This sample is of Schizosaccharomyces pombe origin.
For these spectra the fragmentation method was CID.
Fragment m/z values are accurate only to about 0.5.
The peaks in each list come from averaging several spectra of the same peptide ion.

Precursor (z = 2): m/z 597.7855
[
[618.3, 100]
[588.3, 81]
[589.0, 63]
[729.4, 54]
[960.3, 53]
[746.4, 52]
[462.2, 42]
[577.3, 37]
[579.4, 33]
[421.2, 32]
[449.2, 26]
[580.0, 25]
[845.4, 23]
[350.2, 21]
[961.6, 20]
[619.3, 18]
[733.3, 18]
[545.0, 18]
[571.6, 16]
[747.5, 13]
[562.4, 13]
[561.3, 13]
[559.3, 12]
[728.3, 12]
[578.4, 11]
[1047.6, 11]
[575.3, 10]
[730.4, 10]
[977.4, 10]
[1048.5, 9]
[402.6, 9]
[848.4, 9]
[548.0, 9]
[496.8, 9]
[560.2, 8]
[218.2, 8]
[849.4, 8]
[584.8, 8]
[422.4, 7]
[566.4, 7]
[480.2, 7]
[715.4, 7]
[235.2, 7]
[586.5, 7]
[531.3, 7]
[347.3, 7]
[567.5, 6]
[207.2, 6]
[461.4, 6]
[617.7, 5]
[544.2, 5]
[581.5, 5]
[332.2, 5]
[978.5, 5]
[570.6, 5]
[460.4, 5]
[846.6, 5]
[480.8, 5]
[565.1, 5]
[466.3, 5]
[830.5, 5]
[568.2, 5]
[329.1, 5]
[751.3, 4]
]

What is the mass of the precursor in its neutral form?
Using (m/z − 1.00728) × 2, the mass is 1193.556 Da.

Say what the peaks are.
y2 218.2, y3 347.3, y4 462.2, y5 561.3, y6 618.3, y7 746.4, y8 845.4, y9^2 480.8, y10 1047.6, b2 235.2, b3 350.2, b4 449.2, b5 577.3, b7 733.3, b8 848.4, b9 977.4, b10 1048.5, y3-H2O 329.1, y5-NH3 544.2, y7-H2O 728.3, b3-H2O 332.2, b5-H2O 559.3, b7-H2O 715.4, b8-H2O 830.5, a2 207.2, a4 421.2, y9 or b9-NH3 960.3, precursor-H2O^2 588.3, b5 isotope 578.4, y6 isotope 619.3, y7 isotope 747.5, y8 isotope 846.6, b9 isotope 978.5

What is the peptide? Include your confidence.
- FSDVQGVDEAK: 99%

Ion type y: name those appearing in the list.
y2, y3, y4, y5, y6, y7, y8, y9 and y10.

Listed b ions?
b2, b3, b4, b5, b7, b8, b9 and b10.

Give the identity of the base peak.
The ion observed at m/z 618.3 is y6. It represents the last 6 residues (GVDEAK), charge 1+.